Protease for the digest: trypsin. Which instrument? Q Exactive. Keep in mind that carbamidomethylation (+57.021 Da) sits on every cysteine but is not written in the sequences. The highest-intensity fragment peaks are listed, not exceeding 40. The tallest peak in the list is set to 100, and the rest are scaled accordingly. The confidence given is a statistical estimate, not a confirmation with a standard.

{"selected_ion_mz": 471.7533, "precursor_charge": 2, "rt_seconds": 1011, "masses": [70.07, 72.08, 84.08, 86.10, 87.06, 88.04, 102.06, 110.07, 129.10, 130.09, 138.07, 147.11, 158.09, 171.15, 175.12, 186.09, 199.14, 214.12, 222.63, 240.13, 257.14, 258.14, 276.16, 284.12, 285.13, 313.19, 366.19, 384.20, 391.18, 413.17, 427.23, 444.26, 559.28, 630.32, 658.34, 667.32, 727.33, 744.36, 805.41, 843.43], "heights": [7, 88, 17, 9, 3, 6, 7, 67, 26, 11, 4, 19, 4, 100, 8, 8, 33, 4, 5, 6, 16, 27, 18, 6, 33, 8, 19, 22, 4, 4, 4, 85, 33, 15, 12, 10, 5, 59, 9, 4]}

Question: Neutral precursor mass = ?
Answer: The value is 941.492 Da, the product of (m/z − 1.00728) and 2.

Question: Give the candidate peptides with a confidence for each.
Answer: VVNADPATR (0.99)

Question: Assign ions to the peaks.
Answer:
171.15: a2+
72.08: Imm-V
444.26: y4+
744.36: y7+
199.14: b2+
630.32: y6+
313.19: b3+
186.09: int(NA)
175.12: y1+
70.07: Imm-P
284.12: int(ADP)
88.04: Imm-D
727.33: y7-NH3+
222.63: y4++
214.12: y4-NH3++
843.43: y8+
158.09: y1-NH3+
427.23: y4-NH3+
87.06: Imm-N

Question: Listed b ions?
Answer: b2 and b3.